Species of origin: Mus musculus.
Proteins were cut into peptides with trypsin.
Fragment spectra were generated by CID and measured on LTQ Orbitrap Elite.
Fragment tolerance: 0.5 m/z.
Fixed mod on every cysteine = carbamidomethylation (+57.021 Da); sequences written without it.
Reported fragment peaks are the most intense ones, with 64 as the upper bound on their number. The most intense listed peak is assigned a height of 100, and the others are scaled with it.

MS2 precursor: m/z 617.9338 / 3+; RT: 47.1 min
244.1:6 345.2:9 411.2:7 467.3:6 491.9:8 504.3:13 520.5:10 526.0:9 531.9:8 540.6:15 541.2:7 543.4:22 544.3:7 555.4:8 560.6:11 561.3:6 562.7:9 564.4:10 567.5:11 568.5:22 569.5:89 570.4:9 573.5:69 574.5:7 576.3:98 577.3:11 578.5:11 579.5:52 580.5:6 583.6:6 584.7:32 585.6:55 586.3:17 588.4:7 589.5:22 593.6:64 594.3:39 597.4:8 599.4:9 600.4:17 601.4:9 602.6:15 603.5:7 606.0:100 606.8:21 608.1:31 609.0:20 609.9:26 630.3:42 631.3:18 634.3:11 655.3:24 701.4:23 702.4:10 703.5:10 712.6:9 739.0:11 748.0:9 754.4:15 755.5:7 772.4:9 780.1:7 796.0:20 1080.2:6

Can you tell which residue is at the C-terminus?
It is lysine (K).

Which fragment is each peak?
y(2) +PK = 244.1; y(3) +T = 345.2; y(5) +PT = 543.4; y(6) +S = 630.3; y(7) +A = 701.4; y(8) +A = 772.4; y(11)++ +PEE = 564.4; y(13)++ +S(ph)E = 712.6; y(14)++ +A = 748.0; b(9) = 1080.2; b(9)++ = 540.6; b(10)++ +A = 576.3; y(11)-H2O++ = 555.4; y(14)-H2O++ = 739.0; b(4)-H2O = 411.2; b(8)-H2O++ = 467.3; b(9)-H3PO4++ = 491.9; b(9)-H2O++ = 531.9; b(11)-H3PO4++ = 562.7; b(15)-H2O++ = 796.0; b(14)++ or y(8)-H2O = 754.4; prec-H3PO4+++ = 585.6; y(5) 13C = 544.3; y(6) 13C = 631.3; y(7) 13C = 702.4

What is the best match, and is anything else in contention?
EEVAS(ph)EPEEAASPTTPK [firm]

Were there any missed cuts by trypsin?
Count: 0.

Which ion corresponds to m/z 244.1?
m/z 244.1 is labelled y(2), which refers to the last 2 residues (PK), charge 1+.

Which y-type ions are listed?
y2, y3, y5, y6, y7, y8, y11, y13 and y14.